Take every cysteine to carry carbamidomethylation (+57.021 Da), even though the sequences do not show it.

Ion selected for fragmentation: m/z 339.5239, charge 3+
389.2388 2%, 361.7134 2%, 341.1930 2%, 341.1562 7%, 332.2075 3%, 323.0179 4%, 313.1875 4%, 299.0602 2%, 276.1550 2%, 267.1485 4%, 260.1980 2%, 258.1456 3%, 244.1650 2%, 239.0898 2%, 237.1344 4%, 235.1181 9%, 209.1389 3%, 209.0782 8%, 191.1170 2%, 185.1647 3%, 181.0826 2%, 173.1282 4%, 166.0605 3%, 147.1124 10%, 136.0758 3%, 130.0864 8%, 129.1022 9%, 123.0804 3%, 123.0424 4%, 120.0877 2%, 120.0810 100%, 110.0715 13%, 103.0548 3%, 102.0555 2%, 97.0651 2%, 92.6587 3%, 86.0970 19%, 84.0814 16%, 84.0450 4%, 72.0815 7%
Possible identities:
1. FFPHVLEK (0.99)
Modifications: none
Chemical formula: C51H73N11O11
Calculated mass: 1015.5491 Da
Share of listed intensity explained: 78%
Bond coverage: 5 of 7
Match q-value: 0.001
Source protein: DNA replication complex GINS protein SLD5 (GINS4, Q9BRT9)
Location: 103-110
Taxon: Homo sapiens
Neutral mass: 1015.550 Da
Interpreted peaks: 72.0815 imm. V, 84.0450 imm. E-H2O, 84.0814 imm. K-NH3, 86.0970 imm. L/I, 102.0555 imm. E, 110.0715 imm. H, 120.0810 imm. F, 129.1022 y1-H2O, 130.0864 y1-NH3, 147.1124 y1, 209.1389 int HV-CO, 235.1181 int PH, 237.1344 int HV, 258.1456 y2-H2O, 267.1485 a2, 276.1550 y2, 313.1875 y5 2+, 361.7134 y6 2+, 389.2388 y3

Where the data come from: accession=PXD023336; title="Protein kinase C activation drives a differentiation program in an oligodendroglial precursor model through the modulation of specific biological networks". The sample under study is from Homo sapiens. Conditions of this sample: strain: MO3.13 oligodendroglial cell line; material: cells; treatment: untreated control; medium: DMEM high glucose with 10% FBS. The protein sample was treated with trypsin for digestion. Spectra were acquired by HCD fragmentation; the instrument was Q Exactive.